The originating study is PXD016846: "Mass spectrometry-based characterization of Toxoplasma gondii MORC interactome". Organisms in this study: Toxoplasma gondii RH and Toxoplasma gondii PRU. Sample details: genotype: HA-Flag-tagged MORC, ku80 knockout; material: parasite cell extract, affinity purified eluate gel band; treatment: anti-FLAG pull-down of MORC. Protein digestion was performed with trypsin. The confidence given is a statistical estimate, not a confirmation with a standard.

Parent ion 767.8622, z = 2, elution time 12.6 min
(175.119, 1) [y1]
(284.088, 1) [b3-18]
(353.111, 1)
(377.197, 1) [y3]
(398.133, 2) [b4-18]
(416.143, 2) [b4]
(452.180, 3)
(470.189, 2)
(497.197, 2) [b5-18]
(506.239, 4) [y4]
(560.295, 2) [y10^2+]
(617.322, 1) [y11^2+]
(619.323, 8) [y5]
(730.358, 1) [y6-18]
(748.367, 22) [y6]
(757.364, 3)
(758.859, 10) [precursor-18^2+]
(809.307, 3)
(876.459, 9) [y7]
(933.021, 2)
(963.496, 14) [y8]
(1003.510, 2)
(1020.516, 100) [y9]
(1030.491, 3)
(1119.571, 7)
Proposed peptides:
* EGDNVGSKEIEMAR: 99%
Chemical formula: C61H103N19O25S | Calculated monoisotopic mass: 1533.7093 Da | Protein's organism: Toxoplasma gondii | Order not fixed by the main ion series: E1-D3, M12-A13